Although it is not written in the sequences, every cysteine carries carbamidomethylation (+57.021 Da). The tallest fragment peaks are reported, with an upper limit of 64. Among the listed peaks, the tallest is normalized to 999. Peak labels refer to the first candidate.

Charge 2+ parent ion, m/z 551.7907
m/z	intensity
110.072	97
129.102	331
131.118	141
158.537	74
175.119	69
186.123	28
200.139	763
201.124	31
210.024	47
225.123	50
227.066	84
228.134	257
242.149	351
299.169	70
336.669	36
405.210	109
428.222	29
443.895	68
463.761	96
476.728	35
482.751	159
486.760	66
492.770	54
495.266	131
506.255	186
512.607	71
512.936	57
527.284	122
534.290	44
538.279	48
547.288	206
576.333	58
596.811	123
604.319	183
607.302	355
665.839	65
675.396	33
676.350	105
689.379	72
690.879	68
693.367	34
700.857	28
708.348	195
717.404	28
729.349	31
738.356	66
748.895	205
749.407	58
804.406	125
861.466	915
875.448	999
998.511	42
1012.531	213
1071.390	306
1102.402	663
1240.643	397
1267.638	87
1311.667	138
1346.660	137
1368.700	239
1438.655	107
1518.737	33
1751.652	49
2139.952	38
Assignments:
- y1-H2O, 129.102
- a2, 200.139
- b2, 228.134
- b3, 299.169
- y6, 676.350
- y7, 804.406
- y8, 875.448
Match: NIAQAESEIK
Assignment confidence: 0.90
Elemental formula: C46H79N13O18
Explained intensity: 26%
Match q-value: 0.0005
Protein match: Methyl-accepting chemotaxis protein III (trg, P05704)
Protein positions: 95-104

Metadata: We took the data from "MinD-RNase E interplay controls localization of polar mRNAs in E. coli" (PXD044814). The sample material stems from Escherichia coli. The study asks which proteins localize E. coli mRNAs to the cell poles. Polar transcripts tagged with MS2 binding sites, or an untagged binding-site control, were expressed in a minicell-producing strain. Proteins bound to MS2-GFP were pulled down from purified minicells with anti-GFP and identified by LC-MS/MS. Sample details: strain: chi1488 (minicell-producing); material: minicells (cell poles); extract: anti-GFP pull-down of MS2-GFP-bound RNA, on-bead tryptic digest. Proteins were digested with trypsin. MS used: Q Exactive Plus. Charge deconvolution was applied to those fragments whose charge was readable.